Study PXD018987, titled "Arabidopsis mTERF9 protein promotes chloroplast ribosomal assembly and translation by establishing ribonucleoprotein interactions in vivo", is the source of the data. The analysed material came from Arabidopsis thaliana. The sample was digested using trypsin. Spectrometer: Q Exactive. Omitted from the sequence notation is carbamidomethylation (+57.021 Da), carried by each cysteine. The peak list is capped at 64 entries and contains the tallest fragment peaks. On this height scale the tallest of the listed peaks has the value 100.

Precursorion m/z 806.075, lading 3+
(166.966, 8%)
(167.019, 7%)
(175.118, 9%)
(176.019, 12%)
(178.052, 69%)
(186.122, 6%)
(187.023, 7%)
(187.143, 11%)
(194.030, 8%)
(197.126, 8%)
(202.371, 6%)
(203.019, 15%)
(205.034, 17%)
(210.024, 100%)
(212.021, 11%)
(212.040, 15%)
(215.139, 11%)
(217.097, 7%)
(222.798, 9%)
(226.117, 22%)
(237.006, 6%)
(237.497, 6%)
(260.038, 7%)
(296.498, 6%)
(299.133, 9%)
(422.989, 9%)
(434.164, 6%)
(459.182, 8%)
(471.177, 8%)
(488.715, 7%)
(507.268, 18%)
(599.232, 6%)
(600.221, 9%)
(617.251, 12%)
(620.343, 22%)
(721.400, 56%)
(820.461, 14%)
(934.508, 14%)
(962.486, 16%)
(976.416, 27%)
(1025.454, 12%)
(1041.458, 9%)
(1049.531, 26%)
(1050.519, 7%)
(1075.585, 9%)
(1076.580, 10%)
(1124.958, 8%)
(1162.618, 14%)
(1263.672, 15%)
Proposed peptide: ASSAGNEPTPQITLDNVTLNFAR 0.99
Modifications: none | Chemical formula: C103H166N30O37 | Theoretical neutral mass: 2415.2030 Da | Matched intensity: 33% | Bonds covered: 11 of 22 | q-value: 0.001 | Measured neutral mass: 2415.203 Da | Stretches of unproven order: A1-A4, G5-E7, P8-I12, N20-A22
Fragment matches: {"y6": 721.400, "y9": 1049.531, "y5": 620.343, "y4": 507.268, "y11": 1263.672, "y8": 934.508, "y10": 1162.618, "y7": 820.461, "b7": 617.251, "b4-H2O": 299.133, "y1": 175.118, "b7-NH3": 600.221, "b6-NH3": 471.177, "y19++": 1050.519, "b7-H2O": 599.232}